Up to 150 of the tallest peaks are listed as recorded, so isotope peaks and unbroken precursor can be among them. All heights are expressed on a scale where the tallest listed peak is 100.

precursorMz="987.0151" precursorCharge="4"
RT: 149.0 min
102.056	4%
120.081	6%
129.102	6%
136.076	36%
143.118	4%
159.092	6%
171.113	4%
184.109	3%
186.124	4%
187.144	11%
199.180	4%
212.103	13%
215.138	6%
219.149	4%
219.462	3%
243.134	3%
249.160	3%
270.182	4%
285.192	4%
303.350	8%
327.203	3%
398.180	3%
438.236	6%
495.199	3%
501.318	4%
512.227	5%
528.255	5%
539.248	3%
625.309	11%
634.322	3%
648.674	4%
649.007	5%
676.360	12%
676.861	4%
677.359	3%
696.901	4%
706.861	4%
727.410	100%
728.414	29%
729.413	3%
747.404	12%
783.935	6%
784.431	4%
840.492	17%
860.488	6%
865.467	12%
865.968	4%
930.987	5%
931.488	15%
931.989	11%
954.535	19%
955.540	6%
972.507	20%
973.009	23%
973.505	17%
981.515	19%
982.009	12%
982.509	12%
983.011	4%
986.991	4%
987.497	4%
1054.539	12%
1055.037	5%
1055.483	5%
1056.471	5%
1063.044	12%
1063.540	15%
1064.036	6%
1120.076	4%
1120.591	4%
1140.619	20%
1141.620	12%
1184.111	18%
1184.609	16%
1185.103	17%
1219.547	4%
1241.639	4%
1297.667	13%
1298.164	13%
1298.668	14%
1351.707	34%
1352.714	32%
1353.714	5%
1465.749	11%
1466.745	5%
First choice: AVVGKPERPTPIFSSYMTYLELNPNWNIPENLVR (0.50) or AVVGKPERPTPLFSSYMTYIELNPNWNIPENLVR (0.50)
Mass alone cannot separate the I and L versions.
Precursor neutral mass: 3944.031 Da
Peak annotations under the best match:
102.056	imm(E)
120.081	imm(F)
136.076	imm(Y)
143.118	a2
159.092	imm(W)
171.113	b2
184.109	internal NP-CO
186.124	internal GK
212.103	internal NP
215.138	internal LE-CO
219.149	b5-H2O++
243.134	internal LE
270.182	b3
285.192	internal VGK
327.203	b4
398.180	internal PNW
501.318	y4
512.227	internal NPNW
528.255	internal NWNI
625.309	internal PNWNI
676.360	y11++
676.861	y11++ iso1
677.359	y11++ iso2
696.901	b13++
727.410	y6
728.414	y6 iso1
729.413	y6 iso2
783.935	b15++
784.431	b15++ iso1
840.492	y7
865.467	b16++
865.968	b16++ iso1
930.987	b17++
954.535	y8
955.540	y8 iso1
972.507	b18-H2O++
973.009	b18-H2O++ iso1
973.505	b18-H2O++ iso2
981.515	b18++
982.009	b18++ iso1
982.509	b18++ iso2
983.011	b18++ iso3
1054.539	b19-NH3++
1055.037	b19-NH3++ iso1
1063.044	b19++
1063.540	b19++ iso1
1064.036	b19++ iso2
1140.619	y9
1141.620	y9 iso1
1184.111	b21++
1184.609	b21++ iso1
1185.103	b21++ iso2
1297.667	b23++
1298.164	b23++ iso1
1298.668	b23++ iso2
1351.707	y11
1352.714	y11 iso1
1353.714	y11 iso2
1465.749	y12
1466.745	y12 iso1

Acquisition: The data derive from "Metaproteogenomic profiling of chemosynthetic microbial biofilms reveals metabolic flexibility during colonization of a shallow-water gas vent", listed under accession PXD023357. The digesting enzyme was trypsin.